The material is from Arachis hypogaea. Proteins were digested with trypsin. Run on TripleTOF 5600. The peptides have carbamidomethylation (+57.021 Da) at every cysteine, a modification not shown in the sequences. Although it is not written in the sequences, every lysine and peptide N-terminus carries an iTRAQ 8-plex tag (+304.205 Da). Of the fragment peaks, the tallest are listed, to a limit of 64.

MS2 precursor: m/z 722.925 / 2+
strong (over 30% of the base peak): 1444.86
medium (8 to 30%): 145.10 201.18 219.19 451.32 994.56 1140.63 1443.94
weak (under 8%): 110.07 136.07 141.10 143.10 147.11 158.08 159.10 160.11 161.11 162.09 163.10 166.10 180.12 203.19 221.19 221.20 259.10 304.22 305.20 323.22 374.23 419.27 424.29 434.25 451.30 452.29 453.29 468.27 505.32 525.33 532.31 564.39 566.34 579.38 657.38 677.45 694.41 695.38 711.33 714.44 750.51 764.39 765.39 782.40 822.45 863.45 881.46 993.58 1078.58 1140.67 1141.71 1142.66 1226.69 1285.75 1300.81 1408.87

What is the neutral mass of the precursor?
1443.835 Da; that is (m/z − 1.00728) times 2.

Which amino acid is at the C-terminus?
K = lysine.

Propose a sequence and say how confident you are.
  FNESVLK (90%)

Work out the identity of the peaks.
a(1): 424.29
y(1): 451.32
b(1): 452.29
b(2): 566.34
b(3): 695.38
precursor-NH3^2: 714.44
y(4): 750.51
b(4)-H2O: 764.39
b(4): 782.40
b(5)-H2O: 863.45
b(5): 881.46
y(6): 993.58
b(6): 994.56

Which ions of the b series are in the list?
b1, b2, b3, b4, b5 and b6.

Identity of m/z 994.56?
m/z 994.56 is assigned as b(6), that is, the first 6 residues (FNESVL), charge 1+.